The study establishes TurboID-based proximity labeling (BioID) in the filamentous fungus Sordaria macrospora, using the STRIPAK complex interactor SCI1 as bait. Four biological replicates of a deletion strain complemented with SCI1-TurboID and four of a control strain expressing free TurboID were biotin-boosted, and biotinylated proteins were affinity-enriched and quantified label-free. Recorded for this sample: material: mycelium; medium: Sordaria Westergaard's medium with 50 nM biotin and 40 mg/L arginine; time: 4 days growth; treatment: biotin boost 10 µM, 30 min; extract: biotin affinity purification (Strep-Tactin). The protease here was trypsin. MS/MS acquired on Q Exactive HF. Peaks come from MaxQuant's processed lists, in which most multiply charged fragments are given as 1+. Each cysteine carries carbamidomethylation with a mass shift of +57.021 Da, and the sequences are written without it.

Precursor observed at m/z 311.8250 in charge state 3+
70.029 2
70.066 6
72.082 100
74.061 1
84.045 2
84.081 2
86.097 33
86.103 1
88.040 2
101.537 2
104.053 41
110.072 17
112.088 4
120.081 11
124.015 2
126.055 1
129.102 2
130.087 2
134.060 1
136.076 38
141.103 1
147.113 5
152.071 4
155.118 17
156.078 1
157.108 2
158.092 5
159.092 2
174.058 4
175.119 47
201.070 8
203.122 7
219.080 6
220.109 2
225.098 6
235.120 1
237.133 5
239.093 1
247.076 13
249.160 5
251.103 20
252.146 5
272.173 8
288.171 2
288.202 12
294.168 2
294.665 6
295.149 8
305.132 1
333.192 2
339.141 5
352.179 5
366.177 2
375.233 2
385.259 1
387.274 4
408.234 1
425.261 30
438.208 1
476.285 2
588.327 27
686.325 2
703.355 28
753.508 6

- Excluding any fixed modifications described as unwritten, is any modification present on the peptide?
  Nope.

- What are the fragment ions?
  - 72.082: Imm-V
- 175.119: y1
- 104.053: Imm-M
- 136.076: Imm-Y
- 86.097: Imm-L/I
- 425.261: y3
- 703.355: y5
- 588.327: y4
- 110.072: Imm-H
- 247.076: internal-MD
- 295.149: y2-NH3
- 203.122: a2
- 219.080: internal-MD-CO
- 294.665: y4++
- 352.179: y5++
- 158.092: y1-NH3
- 112.088: Imm-R-NH3
- 294.168: y2-H2O
- 88.040: Imm-D
- 157.108: y1-H2O
- 686.325: y5-NH3
- 235.120: y5+++
- 408.234: y3-NH3

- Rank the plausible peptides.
  1. VMDYIHR, probability 0.95